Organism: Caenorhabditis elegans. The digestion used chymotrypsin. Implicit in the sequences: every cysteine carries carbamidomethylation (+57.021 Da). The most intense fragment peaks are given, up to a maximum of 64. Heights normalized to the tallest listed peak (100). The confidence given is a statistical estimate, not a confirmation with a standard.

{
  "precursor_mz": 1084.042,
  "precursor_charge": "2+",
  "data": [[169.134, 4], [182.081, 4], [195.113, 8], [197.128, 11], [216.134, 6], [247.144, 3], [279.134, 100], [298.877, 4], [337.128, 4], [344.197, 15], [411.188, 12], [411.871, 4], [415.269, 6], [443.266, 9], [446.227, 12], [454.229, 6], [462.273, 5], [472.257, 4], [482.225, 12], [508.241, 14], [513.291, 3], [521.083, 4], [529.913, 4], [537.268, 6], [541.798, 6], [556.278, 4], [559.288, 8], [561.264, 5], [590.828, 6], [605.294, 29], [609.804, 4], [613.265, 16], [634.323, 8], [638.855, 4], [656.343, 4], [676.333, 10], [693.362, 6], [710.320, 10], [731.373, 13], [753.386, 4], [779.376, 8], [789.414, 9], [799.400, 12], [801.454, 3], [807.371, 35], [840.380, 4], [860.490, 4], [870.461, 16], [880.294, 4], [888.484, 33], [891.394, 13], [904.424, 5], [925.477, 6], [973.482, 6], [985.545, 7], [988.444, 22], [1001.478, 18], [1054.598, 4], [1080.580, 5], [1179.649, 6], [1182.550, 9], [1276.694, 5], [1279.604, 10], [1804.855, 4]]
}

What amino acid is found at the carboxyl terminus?
The residue is tyrosine (Y).

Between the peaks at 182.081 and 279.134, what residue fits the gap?
Gap of 97.053 observed, consistent with residue mass 97.053 for proline (P).

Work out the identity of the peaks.
182.081 y_1, 279.134 y_2, 891.394 y_8, 988.444 y_9, 1182.550 y_11, 1279.604 y_12, 216.134 b_2, 446.227 b_4, 789.414 b_7, 888.484 b_8, 985.545 b_9, 541.798 b_10++, 1179.649 b_11, 1276.694 b_12, 638.855 b_12++, 860.490 a_8, 169.134 internal PV-CO, 195.113 internal PP, 197.128 internal PV, 247.144 internal VF, 344.197 internal PVF, 411.188 internal PPTD, 443.266 internal PVFV, 482.225 internal PPTDA, 508.241 internal PPPTD, 605.294 internal PPPPTD, 613.265 internal PPTDAM

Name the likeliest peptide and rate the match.
SKETPVFVPPPPPPTDAMPY
Estimated probability: 99%
Alternative assignments: none in contention

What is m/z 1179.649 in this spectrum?
The peak at m/z 1179.649 belongs to b_11, i.e. the first 11 residues (SKETPVFVPPP), charge 1+.